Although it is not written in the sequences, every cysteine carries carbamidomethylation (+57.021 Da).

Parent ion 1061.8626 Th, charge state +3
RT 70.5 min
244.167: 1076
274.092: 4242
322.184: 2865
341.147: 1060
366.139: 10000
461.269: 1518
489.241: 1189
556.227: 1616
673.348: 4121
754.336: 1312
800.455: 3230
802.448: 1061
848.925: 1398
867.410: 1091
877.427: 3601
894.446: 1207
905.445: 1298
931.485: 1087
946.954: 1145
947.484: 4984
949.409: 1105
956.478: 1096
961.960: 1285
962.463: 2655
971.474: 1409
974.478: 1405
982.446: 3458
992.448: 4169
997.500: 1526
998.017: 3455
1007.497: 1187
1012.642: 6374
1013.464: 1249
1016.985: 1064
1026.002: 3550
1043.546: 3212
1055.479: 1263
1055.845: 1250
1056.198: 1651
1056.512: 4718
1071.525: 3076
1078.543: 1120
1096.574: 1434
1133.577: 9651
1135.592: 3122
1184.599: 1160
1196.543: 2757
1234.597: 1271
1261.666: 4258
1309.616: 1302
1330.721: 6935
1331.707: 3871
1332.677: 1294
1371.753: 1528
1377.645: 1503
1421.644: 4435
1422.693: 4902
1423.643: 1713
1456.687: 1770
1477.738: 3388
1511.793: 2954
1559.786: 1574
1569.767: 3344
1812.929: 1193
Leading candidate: RMPITYDN[Deamidated]GFLFIHTDKPVYTPDQSVK
Confidence: 90%
Explained intensity: 31% | Backbone bonds with an ion: 11 of 26 | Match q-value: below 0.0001 | Protein match: Complement C5 (C5, P01031) | Taxon: Homo sapiens | Neutral mass: 3182.566 Da | Order taken from the database: R1-D7, G9-F10, T15-D16, P18-T21, P22-D23, Q24-K27
Fragment matches:
461.27: y4
673.35: y6 +PD
1133.58: y10
1261.67: y11 +K
1477.74: y13 +TD
1096.57: y19++
877.43: b7
992.45: b8 +N[Deamidated]
1196.54: b10 +GF
1309.62: b11 +L
1456.69: b12 +F
1569.77: b13 +I
961.96: b16++ +HTD
1026.00: b17++ +K
1016.99: b17-H2O++
1055.85: precursor-H2O+++
962.46: b16++ iso1

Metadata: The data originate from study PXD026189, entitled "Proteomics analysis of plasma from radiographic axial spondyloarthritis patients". The sample was sourced from Homo sapiens. Digestion was done with trypsin. Analysis was carried out on Q Exactive HF.